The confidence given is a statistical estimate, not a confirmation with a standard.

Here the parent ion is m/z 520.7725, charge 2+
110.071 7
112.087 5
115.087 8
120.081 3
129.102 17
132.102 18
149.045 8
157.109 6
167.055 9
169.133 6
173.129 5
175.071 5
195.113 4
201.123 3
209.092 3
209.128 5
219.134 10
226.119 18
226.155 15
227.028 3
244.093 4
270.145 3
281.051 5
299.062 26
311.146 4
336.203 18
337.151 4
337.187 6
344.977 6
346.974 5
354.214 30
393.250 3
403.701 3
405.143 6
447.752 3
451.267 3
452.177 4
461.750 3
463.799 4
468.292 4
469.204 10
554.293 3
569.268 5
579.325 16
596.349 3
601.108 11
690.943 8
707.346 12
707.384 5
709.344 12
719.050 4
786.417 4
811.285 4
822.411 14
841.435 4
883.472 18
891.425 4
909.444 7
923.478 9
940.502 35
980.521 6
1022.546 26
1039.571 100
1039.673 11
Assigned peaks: b3 = 354.214 | y1 = 132.102 | b3-H2O = 336.203 | b5 = 579.325 | b2 = 226.155 | b7 = 822.411 | y2 = 219.134 | internal PQQD = 469.204 | b8 = 909.444 | b3-NH3 = 337.187 | b2-NH3 = 209.128 | b6 = 707.384 | b8-H2O = 891.425 | y2-H2O = 201.123 | b4 = 451.267
Likeliest peptide: KPQPQQDSL [very strong]
PTMs: none
Molecular formula: C44H73N13O16
Error: +0.6 ppm
Matched intensity: 26%
Bonds covered: 7 of 8
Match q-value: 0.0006
Protein match: Proteasome adapter and scaffold protein ECM29 (ECPAS, Q5VYK3)
Protein's organism: Homo sapiens
Measured neutral mass: 1039.530 Da
Residues the ladder does not order: K1-P2

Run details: The sample is from Homo sapiens. Recorded for this sample: material: lung tumor tissue; clinical group: non-small cell lung carcinoma; extract: MHC class I immunoprecipitation (W6/32), eluted peptides. Note that the peptides were measured with no protease digestion. Source instrument: orbitrap.